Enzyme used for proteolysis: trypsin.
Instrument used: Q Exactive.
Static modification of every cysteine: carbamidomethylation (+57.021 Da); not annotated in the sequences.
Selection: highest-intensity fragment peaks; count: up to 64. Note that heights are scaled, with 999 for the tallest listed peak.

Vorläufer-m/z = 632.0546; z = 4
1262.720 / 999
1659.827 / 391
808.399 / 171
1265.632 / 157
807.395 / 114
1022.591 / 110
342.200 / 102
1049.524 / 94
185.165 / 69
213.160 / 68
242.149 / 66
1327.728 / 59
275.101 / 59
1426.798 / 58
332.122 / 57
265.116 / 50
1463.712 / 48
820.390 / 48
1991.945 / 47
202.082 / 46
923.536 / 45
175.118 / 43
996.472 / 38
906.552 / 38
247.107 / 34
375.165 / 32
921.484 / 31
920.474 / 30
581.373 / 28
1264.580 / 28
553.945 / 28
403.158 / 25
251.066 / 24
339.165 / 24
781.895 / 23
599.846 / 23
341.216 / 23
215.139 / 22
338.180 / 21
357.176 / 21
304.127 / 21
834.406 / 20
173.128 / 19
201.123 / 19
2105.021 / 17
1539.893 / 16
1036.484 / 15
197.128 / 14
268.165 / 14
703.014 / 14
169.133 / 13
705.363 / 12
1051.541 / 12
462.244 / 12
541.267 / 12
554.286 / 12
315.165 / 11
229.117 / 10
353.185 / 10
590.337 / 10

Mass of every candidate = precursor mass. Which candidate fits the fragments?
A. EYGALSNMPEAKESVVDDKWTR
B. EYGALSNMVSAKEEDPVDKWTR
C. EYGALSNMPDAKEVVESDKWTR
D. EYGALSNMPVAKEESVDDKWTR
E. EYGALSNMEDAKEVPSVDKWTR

D.

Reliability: 99%
Peak assignments:
y14	1659.827
internal-GAL	242.149
b2-H2O	275.101
b3-H2O	332.122
a2	265.116
y12	1463.712
y6	820.390
y17	1991.945
y1	175.118
y17(2+)	996.472
y10	1264.580
y14(3+)	553.945
b4-H2O	403.158
y13(2+)	781.895
y18	2105.021
internal-PVA	268.165
y5	705.363
y3	462.244
internal-LSN	315.165
y5(2+)	353.185
y4	590.337